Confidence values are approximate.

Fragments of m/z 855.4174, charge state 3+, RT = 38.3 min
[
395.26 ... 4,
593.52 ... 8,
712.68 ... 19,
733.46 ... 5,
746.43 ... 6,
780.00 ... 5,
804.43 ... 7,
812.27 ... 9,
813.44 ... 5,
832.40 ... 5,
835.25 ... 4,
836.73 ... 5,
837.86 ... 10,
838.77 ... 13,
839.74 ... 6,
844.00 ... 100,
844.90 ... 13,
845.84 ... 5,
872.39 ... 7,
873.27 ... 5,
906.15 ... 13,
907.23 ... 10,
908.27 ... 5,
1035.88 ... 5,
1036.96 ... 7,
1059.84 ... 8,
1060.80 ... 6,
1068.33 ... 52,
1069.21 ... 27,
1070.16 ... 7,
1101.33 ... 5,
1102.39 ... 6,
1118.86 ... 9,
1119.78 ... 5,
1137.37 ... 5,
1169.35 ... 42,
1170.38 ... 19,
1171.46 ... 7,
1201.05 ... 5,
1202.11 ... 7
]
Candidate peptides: {"QVTTPQVVNHVNSNNQAQQMAQK": "80%"}
Precursor neutral mass: 2563.230 Da
Matched peaks:
712.68  y19+++
733.46  y6
804.43  y7
906.15  y16++
1059.84  y19-NH3++
1068.33  y19++
1118.86  y20++
1169.35  y21++

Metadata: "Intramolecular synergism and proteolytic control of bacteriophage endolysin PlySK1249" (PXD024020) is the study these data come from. Species listed for the study: Streptococcus agalactiae FSL S3-026 and Streptococcus dysgalactiae subsp. equisimilis SK1249. The peptides come from proteins digested with trypsin. MS2 resolution: low (0.5 m/z tolerance).